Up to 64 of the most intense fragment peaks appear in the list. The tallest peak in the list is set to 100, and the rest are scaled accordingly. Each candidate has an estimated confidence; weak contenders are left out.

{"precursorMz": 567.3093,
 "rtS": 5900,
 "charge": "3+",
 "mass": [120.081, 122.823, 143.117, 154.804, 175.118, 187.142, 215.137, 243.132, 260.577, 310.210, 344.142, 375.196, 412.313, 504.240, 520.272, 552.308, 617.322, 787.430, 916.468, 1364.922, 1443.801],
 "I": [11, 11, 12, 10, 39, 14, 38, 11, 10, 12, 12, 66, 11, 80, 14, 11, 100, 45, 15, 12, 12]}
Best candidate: LTLLDDLEGLLEAER
Match confidence: 0.99
Close rivals: none
Modifications: none; Formula: C74H126N18O27; Cleavages seen: 7 of 14; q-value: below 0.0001; Order not shown by the fragments: L1-T2, L3-L7, G9-L10, A13-E14
Marked peaks: y1 (175.118), y3 (375.196), y4 (504.240), y5 (617.322), y7 (787.430), y8 (916.468), b2 (215.137), b3-18 (310.210), a2 (187.142), int. LE (243.132), int. LDD (344.142)

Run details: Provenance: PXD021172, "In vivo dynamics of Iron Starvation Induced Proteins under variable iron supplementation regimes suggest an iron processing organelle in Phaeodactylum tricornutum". organism=Phaeodactylum tricornutum. Proteolysis was carried out with trypsin. Analysis was carried out on Q Exactive Plus.